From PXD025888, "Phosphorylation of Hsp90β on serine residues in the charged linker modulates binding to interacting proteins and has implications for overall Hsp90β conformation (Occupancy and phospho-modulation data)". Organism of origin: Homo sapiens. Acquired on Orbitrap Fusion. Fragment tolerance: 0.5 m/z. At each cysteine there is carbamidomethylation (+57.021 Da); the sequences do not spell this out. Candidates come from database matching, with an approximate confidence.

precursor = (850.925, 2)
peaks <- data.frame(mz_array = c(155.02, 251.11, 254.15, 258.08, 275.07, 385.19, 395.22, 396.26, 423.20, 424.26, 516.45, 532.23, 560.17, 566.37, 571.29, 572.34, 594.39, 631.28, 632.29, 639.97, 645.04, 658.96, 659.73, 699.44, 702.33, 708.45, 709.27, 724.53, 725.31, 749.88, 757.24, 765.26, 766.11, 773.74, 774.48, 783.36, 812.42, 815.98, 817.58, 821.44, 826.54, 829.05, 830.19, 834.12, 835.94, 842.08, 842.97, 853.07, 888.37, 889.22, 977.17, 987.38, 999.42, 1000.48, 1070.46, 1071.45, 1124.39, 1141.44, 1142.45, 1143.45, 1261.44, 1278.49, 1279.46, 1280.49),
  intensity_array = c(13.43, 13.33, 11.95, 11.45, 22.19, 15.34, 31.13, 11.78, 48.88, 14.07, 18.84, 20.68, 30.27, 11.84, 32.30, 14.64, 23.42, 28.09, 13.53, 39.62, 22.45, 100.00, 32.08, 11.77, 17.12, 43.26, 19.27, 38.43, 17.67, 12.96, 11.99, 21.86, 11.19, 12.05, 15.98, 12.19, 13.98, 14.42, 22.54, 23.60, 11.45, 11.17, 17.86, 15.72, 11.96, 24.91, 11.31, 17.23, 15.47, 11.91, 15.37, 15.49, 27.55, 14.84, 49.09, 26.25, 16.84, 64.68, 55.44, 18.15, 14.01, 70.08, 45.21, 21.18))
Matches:
1. TALHHAAFSGHGEMVK[Label:13C(6)15N(2)] (very strong)
PTMs: a heavy SILAC label on K16 | Formula: C68[13C]6H113N21[15N]2O21S | Backbone bonds with an ion: 9 of 15 | Observed mass: 1699.835 Da
Peak assignments: 155.02 y1 or b2-H2O; 254.15 y2; 258.08 a3; 385.19 y3; 395.22 a4; 423.20 b4; 424.26 b4 isotope; 532.23 a5; 560.17 b5; 571.29 y5; 572.34 y5 isotope; 594.39 b12(2+); 631.28 b6; 632.29 b6 isotope; 639.97 y12(2+); 658.96 b13(2+); 702.33 b7; 708.45 y6 or y13(2+); 724.53 b14(2+); 765.26 y7; 766.11 y7 isotope; 842.08 precursor-H2O(2+); 999.42 y9; 1000.48 y9 isotope; 1070.46 y10; 1071.45 y10 isotope; 1124.39 y11-NH3; 1141.44 y11; 1142.45 y11 isotope; 1261.44 y12-NH3; 1278.49 y12; 1279.46 y12 isotope